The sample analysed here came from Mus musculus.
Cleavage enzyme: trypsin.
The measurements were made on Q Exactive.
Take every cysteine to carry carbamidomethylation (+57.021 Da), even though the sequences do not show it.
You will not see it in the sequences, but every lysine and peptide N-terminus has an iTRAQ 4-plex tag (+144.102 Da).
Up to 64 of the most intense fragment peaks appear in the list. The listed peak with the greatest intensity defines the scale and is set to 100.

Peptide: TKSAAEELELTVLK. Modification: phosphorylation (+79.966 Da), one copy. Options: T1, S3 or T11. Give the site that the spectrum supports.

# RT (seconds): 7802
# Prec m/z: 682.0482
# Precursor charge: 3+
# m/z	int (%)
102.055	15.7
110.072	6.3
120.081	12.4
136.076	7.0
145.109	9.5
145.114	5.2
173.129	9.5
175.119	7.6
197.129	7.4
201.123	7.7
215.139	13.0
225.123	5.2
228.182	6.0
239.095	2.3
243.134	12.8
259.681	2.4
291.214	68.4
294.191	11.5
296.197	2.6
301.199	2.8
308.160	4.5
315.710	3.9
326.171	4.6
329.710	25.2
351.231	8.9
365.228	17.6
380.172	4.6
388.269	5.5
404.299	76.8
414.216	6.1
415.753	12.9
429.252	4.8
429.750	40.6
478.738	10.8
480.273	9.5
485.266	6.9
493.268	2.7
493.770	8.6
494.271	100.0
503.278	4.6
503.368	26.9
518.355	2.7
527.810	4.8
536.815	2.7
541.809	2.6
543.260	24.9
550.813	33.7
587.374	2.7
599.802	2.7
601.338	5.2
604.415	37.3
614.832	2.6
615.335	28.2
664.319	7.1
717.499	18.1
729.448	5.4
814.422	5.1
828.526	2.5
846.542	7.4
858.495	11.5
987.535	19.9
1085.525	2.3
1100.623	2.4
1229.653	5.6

Result: site S3, TKS[Phospho]AAEELELTVLK. Putting the modification on S3 matches b2(2+) at 259.681 and b2 at 518.355; putting it on T1 does not. S3 accounts for b7(2+) at 543.260, y4 at 604.415 and y5 at 717.499, which T11 cannot do.

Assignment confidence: secure, 98%
Annotated peaks:
mz,ion
102.055,immonium E
145.109,whole tag
173.129,internal TV-CO
197.129,internal LT-H2O
201.123,internal TV
215.139,internal LT
225.123,internal EL-H2O
243.134,internal EL
259.681,b2(2+)
291.214,y1
294.191,b3-H3PO4(2+)
329.710,b4-H3PO4(2+)
365.228,b5-H3PO4(2+)
404.299,y2
414.216,b5(2+)
429.750,b6-H3PO4(2+)
478.738,b6(2+)
494.271,b7-H3PO4(2+)
503.368,y3
518.355,b2
543.260,b7(2+)
550.813,b8-H3PO4(2+)
587.374,b3-H3PO4
599.802,b8(2+)
604.415,y4
615.335,b9-H3PO4(2+)
664.319,b9(2+)
717.499,y5
729.448,b5-H3PO4
828.526,y6-H2O
846.542,y6
858.495,b6-H3PO4
987.535,b7-H3PO4
1100.623,b8-H3PO4
1229.653,b9-H3PO4